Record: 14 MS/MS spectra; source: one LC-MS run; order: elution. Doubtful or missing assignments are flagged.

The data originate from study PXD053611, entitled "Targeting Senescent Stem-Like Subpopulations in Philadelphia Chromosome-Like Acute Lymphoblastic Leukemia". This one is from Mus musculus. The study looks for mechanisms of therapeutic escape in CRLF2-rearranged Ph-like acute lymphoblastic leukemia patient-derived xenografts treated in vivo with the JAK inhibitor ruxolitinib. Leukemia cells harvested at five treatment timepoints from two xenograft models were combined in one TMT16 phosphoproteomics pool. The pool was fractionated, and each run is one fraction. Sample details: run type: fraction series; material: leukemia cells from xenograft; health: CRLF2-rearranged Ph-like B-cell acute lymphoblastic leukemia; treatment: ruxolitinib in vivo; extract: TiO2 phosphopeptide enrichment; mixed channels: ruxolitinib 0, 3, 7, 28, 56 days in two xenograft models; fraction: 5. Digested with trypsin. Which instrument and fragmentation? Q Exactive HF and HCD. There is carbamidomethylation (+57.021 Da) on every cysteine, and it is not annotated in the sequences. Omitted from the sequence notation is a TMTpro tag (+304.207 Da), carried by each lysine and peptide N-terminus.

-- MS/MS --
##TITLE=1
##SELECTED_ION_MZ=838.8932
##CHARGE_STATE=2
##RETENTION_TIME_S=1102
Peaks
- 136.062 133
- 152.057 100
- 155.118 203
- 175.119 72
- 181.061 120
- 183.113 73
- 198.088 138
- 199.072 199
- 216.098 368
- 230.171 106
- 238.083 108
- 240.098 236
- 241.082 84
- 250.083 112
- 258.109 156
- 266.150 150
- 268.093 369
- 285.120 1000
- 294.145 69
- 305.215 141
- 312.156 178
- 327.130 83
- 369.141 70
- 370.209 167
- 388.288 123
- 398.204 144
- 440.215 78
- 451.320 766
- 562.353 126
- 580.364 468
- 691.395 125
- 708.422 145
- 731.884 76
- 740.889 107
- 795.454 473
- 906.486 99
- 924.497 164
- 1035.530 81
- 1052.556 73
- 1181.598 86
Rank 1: unknown
Neutral mass: 1675.772 Da

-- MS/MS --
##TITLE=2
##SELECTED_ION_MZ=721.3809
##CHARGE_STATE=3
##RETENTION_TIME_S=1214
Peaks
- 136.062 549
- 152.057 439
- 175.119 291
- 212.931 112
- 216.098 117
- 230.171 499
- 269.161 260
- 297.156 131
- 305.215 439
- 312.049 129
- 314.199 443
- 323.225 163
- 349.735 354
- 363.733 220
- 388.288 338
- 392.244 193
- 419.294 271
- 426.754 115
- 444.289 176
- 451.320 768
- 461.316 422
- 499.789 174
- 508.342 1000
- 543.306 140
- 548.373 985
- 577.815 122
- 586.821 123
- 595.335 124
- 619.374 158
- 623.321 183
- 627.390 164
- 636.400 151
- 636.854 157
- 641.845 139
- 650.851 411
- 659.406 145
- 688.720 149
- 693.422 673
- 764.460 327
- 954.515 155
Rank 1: RPS(ph)VGSQSSQAGQGK
Probability: 0.99
PTMs: phosphorylation on S3; Monoisotopic mass: 2161.1138 Da; Precursor error: +3.3 ppm; Bonds covered: 6 of 14; Protein match: Histone lysine demethylase PHF8 (Phf8, Q80TJ7); Neutral mass: 2161.121 Da
Peak identities:
y1 451.32
y2 508.34
y3 636.40
y4 693.42
y5 764.46
b1 461.32
y3-NH3 619.37
b3-H3PO4 627.39
b3-H3PO4++ 314.20
b4-H3PO4++ 363.73
b5-H3PO4++ 392.24
b7-H3PO4++ 499.79
b8-H3PO4++ 543.31
b9-H3PO4++ 586.82
b10-H3PO4++ 650.85
precursor-H3PO4+++ 688.72
internal SQ 216.10
tag ion 305.22

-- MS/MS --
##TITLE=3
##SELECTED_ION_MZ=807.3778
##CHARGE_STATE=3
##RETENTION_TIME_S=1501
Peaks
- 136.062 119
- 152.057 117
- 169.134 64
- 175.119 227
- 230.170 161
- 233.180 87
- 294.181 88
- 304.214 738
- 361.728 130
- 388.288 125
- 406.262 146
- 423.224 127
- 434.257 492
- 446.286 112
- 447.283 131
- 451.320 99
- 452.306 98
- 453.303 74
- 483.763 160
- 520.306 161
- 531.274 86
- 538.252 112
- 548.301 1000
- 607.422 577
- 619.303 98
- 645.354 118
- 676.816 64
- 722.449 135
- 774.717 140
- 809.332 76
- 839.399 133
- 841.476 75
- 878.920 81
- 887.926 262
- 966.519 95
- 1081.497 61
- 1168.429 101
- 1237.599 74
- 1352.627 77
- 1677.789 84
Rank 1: ENPPVEDS(ph)SDEDDKR
Probability: 0.65
Also possible: ENPPVEDSS(ph)DEDDKR (prob. 0.35)
Protein match: Dolichyl-diphosphooligosaccharide--protein glycosyltransferase subunit STT3B (Stt3b, Q3TDQ1); Neutral mass: 2419.112 Da
Peak identities (first sequence):
y1 175.12
y2 607.42
y2++ 304.21
y3 722.45
y3++ 361.73
y5 966.52
y5++ 483.76
b1 434.26
b2 548.30
b3 645.35
b5 841.48
y8-H3PO4 1237.60
y8-H3PO4++ 619.30
y9-H3PO4 1352.63
y9-H3PO4++ 676.82
y12-H3PO4 1677.79
y12-H3PO4++ 839.40
y13-H3PO4++ 887.93
b2-NH3 531.27
a1 406.26
a2 520.31
precursor-H3PO4+++ 774.72
internal PPV 294.18
internal PPVE 423.22
internal PPVED 538.25

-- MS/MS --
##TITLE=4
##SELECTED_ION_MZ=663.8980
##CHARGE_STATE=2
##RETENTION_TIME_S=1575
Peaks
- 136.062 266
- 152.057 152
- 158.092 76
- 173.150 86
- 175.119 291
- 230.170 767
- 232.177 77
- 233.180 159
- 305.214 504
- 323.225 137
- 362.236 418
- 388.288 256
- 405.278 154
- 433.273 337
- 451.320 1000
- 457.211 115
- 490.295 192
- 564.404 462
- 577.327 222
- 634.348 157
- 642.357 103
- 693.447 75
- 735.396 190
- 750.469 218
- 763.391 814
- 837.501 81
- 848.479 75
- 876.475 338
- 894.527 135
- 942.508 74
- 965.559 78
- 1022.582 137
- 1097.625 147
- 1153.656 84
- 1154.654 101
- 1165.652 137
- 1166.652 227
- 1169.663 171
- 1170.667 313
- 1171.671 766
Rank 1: GAGSGELK
Probability: 0.99
PTMs: only the fixed ones; Monoisotopic mass: 1325.7800 Da; Precursor error: +1.1 ppm; Bonds covered: 7 of 7; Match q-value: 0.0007; Neutral mass: 1325.781 Da
Peak identities:
y1 451.32
y2 564.40
y3 693.45
y4 750.47
y5 837.50
y6 894.53
y7 965.56
b1 362.24
b2 433.27
b3 490.30
b4 577.33
b5 634.35
b6 763.39
b7 876.48
a2 405.28
a6 735.40
a7 848.48
tag ion 305.21

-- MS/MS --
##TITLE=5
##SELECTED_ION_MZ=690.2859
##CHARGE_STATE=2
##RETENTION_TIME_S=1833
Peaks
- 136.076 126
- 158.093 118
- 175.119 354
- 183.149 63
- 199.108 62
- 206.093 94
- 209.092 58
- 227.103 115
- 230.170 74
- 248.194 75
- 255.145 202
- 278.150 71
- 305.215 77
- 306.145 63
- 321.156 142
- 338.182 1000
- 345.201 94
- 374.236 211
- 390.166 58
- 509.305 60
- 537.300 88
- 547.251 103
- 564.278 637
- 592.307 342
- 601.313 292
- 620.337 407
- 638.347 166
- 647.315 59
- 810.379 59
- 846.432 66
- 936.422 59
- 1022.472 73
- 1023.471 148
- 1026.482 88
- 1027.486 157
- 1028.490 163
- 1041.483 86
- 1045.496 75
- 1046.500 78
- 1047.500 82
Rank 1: S(ph)YT(ph)PEYR
Probability: 0.85
PTMs: phosphorylation on S1 and phosphorylation on T3; Monoisotopic mass: 1378.5532 Da; Precursor error: +2.9 ppm; Bonds covered: 3 of 6; Protein match: Transformer-2 protein homolog alpha (Tra2a, Q6PFR5); Neutral mass: 1378.557 Da
Peak identities:
y1 175.12
y2 338.18
y4 564.28
y1-NH3 158.09
y2-NH3 321.16
y4-NH3 547.25
y5-H3PO4 647.32
y6-H3PO4 810.38
b2-H3PO4 537.30
internal PE-CO 199.11
internal PE-H2O 209.09
internal PE 227.10
internal PEY 390.17
imm. Y 136.08
tag ion 305.22

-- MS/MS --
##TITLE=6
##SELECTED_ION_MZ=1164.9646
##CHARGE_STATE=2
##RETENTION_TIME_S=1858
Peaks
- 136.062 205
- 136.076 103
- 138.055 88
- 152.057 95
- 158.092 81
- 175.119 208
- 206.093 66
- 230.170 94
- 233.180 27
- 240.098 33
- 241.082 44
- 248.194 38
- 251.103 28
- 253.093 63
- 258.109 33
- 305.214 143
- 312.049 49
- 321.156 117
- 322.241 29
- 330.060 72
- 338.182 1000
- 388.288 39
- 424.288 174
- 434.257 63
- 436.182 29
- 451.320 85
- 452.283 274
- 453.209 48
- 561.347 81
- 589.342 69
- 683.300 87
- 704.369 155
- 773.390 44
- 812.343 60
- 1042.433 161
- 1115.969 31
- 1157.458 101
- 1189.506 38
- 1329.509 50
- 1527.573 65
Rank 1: FHDS(ph)EGDDTEETEDYR
Probability: 0.99
PTMs: phosphorylation on S4; Monoisotopic mass: 2327.9028 Da; Precursor error: +5.1 ppm; Bonds covered: 11 of 15; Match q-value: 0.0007; Protein match: Bcl-2-associated transcription factor 1 (Bclaf1, Q8K019); Neutral mass: 2327.915 Da
Peak identities:
y1 175.12
y2 338.18
y3 453.21
y5 683.30
y6 812.34
y8 1042.43
y9 1157.46
y11 1329.51
b1 452.28
b2 589.34
b3 704.37
y1-NH3 158.09
y2-NH3 321.16
y3-NH3 436.18
y13-H3PO4 1527.57
b4-H3PO4 773.39
b8-H3PO4 1189.51
a1 424.29
a2 561.35
precursor-H3PO4++ 1115.97
internal HD 253.09
imm. Y 136.08
tag ion 305.21

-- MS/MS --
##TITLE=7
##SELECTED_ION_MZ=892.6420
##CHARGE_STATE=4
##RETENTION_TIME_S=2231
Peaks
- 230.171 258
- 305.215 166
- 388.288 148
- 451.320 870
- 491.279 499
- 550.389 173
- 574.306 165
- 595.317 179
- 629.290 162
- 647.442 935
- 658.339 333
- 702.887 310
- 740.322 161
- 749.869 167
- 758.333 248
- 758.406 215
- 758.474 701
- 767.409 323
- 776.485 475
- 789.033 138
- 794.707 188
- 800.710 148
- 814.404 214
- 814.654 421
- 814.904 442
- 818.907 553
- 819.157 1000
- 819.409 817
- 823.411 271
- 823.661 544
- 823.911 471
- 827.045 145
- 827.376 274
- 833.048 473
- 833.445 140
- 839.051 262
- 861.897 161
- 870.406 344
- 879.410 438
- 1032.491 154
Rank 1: no peptide assigned
Neutral mass: 3566.539 Da

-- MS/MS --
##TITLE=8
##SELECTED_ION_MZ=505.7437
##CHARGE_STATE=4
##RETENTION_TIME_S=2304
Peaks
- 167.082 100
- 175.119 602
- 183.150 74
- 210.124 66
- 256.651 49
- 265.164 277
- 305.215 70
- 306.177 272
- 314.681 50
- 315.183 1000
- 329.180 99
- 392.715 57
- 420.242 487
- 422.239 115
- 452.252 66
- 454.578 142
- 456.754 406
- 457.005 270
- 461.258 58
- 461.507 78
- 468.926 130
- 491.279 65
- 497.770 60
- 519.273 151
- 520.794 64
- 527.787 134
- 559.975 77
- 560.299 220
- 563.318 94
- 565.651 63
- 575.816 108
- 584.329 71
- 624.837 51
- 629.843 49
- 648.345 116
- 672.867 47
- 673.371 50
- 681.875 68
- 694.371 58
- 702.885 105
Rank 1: DAS(ph)PINRWS(ph)PTRR
Probability: 0.95
PTMs: phosphorylation on S3 and phosphorylation on S9; Monoisotopic mass: 2018.9413 Da; Precursor error: +2.2 ppm; Bonds covered: 4 of 12; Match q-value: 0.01; Neutral mass: 2018.946 Da
Peak identities:
y1 175.12
y4++ 265.16
b1 420.24
b2 491.28
y4-NH3++ 256.65
y6-H3PO4++ 392.72
y8-H3PO4++ 527.79
y9-H3PO4++ 584.33
b3-H3PO4 560.30
b7-H3PO4++ 520.79
tag ion 305.22

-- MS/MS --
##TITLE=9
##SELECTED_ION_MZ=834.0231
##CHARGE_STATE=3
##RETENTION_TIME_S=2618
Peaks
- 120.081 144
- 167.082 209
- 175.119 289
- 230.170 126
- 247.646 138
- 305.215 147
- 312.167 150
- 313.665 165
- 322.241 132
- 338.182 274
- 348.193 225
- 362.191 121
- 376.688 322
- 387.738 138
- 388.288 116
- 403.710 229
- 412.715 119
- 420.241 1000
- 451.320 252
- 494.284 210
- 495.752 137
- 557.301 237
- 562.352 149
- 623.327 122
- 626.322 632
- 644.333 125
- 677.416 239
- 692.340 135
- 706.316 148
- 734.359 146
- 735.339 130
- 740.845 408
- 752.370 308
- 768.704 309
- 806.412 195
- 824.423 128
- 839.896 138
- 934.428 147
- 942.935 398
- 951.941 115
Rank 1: DHS(ph)PTPS(ph)VFNSDEERYR
Probability: 0.40
Also possible: DHS(ph)PTPSVFNS(ph)DEERYR (prob. 0.30); DHSPT(ph)PS(ph)VFNSDEERYR (prob. 0.15); DHSPT(ph)PSVFNS(ph)DEERYR (prob. 0.10)
Protein match: Pre-mRNA 3'-end-processing factor FIP1 (Fip1l1, Q9D824); Neutral mass: 2499.047 Da
Peak identities (first sequence):
y1 175.12
y2 338.18
y3 494.28
y3++ 247.65
y4 623.33
y4++ 312.17
y5 752.37
y5++ 376.69
b1 420.24
b2 557.30
y5-H2O 734.36
y5-NH3 735.34
y12-H3PO4++ 740.85
y14-H3PO4++ 839.90
b3-H3PO4 626.32
b3-H3PO4++ 313.67
b4-H3PO4++ 362.19
b5-H3PO4 824.42
b5-H3PO4++ 412.72
imm. F 120.08
tag ion 305.22

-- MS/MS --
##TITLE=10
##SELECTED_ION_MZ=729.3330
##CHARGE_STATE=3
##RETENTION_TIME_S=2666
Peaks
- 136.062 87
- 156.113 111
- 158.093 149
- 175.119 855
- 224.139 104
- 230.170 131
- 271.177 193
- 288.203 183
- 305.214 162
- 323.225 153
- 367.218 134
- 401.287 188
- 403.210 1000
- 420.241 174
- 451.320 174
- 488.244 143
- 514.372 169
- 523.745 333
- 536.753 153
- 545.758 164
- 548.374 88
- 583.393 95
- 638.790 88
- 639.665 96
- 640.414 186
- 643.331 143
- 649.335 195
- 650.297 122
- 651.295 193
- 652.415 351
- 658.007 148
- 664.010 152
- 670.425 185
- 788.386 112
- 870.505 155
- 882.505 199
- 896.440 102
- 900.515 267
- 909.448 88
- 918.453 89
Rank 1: DRGGDTS(ph)DTESS(ph)IIIR
Probability: 0.65
Also possible: DRGGDT(ph)SDTESS(ph)IIIR (prob. 0.25); DRGGDTS(ph)DTES(ph)SIIIR (prob. 0.05)
Protein match: Nuclear autoantigen Sp-100 (Sp100, O35892); Neutral mass: 2184.977 Da
Peak identities (first sequence):
y1 175.12
y2 288.20
y3 401.29
y4 514.37
b1 420.24
b5++ 403.21
y1-NH3 158.09
y2-NH3 271.18
y5-H3PO4 583.39
y6-H3PO4 670.43
y8-H3PO4 900.52
b5-NH3 788.39
b7-H3PO4++ 488.24
b8-H3PO4++ 545.76
tag ion 305.21

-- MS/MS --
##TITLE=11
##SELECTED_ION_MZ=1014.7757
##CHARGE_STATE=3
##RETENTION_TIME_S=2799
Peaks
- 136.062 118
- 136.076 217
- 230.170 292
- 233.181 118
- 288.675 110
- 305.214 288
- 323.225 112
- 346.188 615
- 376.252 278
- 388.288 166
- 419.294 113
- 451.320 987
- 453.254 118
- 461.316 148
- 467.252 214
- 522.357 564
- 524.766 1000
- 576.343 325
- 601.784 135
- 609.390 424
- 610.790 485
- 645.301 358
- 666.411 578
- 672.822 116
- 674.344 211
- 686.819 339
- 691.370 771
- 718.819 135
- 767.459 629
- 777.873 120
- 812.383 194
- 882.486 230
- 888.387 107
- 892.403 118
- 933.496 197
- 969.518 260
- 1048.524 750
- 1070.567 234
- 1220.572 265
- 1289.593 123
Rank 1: RDDIEDGDS(ph)M(ox)ISS(ph)ATSDTGSAK
Probability: 0.50
Also possible: RDDIEDGDS(ph)M(ox)IS(ph)SATSDTGSAK (prob. 0.45)
Protein match: Protein polybromo-1 (Pbrm1, Q8BSQ9); Neutral mass: 3041.305 Da
Peak identities (first sequence):
y1 451.32
y2 522.36
y3 609.39
y4 666.41
y5 767.46
y6 882.49
y7 969.52
y8 1070.57
b1 461.32
b2 576.34
b2++ 288.68
b3 691.37
b3++ 346.19
b5 933.50
b5++ 467.25
b6 1048.52
b6++ 524.77
b8 1220.57
b8++ 610.79
b3-NH3 674.34
b8-H2O++ 601.78
b9-H3PO4 1289.59
b9-H3PO4++ 645.30
b10-H3PO4++ 718.82
tag ion 305.21

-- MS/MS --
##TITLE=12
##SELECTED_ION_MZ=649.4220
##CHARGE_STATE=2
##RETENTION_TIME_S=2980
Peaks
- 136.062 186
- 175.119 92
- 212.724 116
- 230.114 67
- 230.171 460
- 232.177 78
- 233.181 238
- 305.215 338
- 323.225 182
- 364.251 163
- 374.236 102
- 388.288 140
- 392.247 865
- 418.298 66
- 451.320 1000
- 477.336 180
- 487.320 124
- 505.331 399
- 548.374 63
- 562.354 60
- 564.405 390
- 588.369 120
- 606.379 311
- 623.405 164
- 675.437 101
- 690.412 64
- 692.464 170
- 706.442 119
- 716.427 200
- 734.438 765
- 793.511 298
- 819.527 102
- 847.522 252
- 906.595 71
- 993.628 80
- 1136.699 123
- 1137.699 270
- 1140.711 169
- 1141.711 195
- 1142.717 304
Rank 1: SLGATLK
Probability: 0.30
Also possible: SLGATIK (prob. 0.30)
Neutral mass: 1296.829 Da
Peak identities (first sequence):
y1 451.32
y2 564.41
y5 793.51
y6 906.60
b1 392.25
b2 505.33
b3 562.35
b5 734.44
b6 847.52
b2-H2O 487.32
b5-H2O 716.43
a1 364.25
a2 477.34
a5 706.44
a6 819.53
internal GAT 230.11
tag ion 305.22

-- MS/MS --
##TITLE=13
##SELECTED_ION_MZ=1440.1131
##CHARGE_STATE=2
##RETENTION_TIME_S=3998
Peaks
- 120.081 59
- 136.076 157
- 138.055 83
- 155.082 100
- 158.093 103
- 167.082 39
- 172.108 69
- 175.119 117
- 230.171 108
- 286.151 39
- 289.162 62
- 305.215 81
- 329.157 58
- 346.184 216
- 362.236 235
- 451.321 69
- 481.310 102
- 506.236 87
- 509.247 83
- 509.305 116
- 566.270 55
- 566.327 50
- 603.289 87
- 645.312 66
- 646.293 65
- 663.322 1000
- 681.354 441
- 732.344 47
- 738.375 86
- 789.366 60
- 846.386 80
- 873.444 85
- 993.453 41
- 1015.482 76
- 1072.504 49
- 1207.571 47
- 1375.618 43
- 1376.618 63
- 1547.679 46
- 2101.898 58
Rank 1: GFGDGYNGYGGGPGGGNFGGS(ph)PGYGGGR
Probability: 0.99
PTMs: phosphorylation on S21; Monoisotopic mass: 2878.2057 Da; Precursor error: +2.1 ppm; Bonds covered: 13 of 27; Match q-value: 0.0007; Protein match: Heterogeneous nuclear ribonucleoproteins A2/B1 (Hnrnpa2b1, O88569); Neutral mass: 2878.212 Da
Peak identities:
y1 175.12
y3 289.16
y4 346.18
y5 509.25
y6 566.27
y7 663.32
b1 362.24
b2 509.31
b3 566.33
b4 681.35
b5 738.38
b7 1015.48
b8 1072.50
y1-NH3 158.09
y4-NH3 329.16
y7-NH3 646.29
y8-H3PO4 732.34
y9-H3PO4 789.37
y10-H3PO4 846.39
y11-H3PO4 993.45
y16-H3PO4 1375.62
a2 481.31
internal GP 155.08
imm. F 120.08
imm. Y 136.08
tag ion 305.22
y16-H3PO4 isotope 1376.62

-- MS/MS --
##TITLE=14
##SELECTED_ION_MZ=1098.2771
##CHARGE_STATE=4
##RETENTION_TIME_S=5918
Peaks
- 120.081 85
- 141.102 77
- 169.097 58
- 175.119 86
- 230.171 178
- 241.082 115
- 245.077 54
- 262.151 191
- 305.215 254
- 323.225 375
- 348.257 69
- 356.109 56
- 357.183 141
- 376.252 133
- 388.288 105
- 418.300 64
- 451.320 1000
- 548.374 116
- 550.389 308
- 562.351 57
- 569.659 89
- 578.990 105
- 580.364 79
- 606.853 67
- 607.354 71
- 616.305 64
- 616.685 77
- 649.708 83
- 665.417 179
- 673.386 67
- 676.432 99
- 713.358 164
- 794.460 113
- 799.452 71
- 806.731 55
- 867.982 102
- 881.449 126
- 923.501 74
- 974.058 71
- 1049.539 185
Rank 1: no reliable match
Neutral mass: 4389.079 Da